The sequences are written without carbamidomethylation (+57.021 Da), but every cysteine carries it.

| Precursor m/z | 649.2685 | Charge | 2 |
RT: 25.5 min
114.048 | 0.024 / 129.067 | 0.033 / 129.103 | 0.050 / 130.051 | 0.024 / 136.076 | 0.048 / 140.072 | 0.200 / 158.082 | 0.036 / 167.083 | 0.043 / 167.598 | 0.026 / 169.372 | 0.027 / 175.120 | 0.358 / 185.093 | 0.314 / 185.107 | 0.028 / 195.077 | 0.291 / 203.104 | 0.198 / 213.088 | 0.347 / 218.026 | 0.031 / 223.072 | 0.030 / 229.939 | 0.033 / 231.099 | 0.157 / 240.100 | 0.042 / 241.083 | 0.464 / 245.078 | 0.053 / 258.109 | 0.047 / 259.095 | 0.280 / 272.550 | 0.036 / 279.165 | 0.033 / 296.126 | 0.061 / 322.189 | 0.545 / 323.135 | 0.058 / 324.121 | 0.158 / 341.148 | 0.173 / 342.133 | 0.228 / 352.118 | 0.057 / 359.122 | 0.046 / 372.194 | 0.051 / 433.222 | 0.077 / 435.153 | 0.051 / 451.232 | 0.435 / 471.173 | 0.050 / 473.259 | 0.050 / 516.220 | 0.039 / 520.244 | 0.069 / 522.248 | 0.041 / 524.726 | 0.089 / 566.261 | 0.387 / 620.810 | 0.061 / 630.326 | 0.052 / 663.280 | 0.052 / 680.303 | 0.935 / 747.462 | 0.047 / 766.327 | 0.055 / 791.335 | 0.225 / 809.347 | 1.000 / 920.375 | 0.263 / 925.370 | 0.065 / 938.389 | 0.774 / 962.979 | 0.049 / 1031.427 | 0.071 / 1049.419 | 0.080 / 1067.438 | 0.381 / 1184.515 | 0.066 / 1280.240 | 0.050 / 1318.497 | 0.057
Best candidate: ETQ[+0.9840]EENDEFR
P(correct): 0.99
Close rivals: none close
Calculated monoisotopic mass: 1296.5106 Da
Explained intensity: 72%
From protein: Cingulin (CGN, Q9P2M7)
Measured neutral mass: 1296.522 Da
Stretches of unproven order: E1-T2
What each peak is:
| m/z | ion |
|---|---|
| 175.120 | y(1) +R |
| 322.189 | y(2) +F |
| 451.232 | y(3) +E |
| 566.261 | y(4) +D |
| 680.303 | y(5) +N |
| 809.347 | y(6) +E |
| 938.389 | y(7) +E |
| 1067.438 | y(8) +Q[+0.9840] |
| 231.099 | b(2) +ET |
| 433.222 | y(3)-H2O |
| 663.280 | y(5)-NH3 |
| 791.335 | y(6)-H2O |
| 920.375 | y(7)-H2O |
| 1049.419 | y(8)-H2O |
| 213.088 | b(2)-H2O |
| 342.133 | b(3)-H2O |
| 471.173 | b(4)-H2O |
| 203.104 | a(2) |
| 241.083 | Q[+0.9840]E-H2O internal |
| 245.078 | DE internal |
| 259.095 | Q[+0.9840]E internal |
| 359.122 | END internal |

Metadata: Derived from Homo sapiens. Proteins were cut into peptides with trypsin. Fragmentation by HCD.